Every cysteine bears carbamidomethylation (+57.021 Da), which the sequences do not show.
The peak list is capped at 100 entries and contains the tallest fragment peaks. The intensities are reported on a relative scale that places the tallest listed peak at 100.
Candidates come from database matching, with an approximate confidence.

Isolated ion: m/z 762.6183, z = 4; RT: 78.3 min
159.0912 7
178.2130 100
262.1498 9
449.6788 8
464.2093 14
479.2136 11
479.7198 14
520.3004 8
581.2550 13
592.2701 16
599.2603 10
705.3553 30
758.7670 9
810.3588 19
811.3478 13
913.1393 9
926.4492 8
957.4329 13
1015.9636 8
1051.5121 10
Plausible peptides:
  CHSLTPNFLQMQLQK(gg)CEILQSDSR, 90%
Chemical formula: C127H207N39O42S3
Calculated mass: 3046.4423 Da
Precursor error: +0.6 ppm
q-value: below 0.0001
Source protein: Kelch-like ECH-associated protein 1 (KEAP1, Q14145)
Annotation: {"262.1498": "y2", "464.2093": "y4", "479.2136": "b8²⁺", "581.2550": "b5-H2O", "592.2701": "y5", "599.2603": "b5", "705.3553": "y6", "810.3588": "b7", "957.4329": "b8"}

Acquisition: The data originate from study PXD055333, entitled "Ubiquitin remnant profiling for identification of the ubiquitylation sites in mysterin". The sample analysed here came from Homo sapiens. The sample: strain: HEK293T; material: cells; genotype: mysterin RING finger and RZ finger mutant (H4014N/H4509A) overexpression; extract: K-ε-GG ubiquitin remnant peptide enrichment. Digestion: trypsin. Data were collected with HCD fragmentation on Orbitrap Fusion Lumos.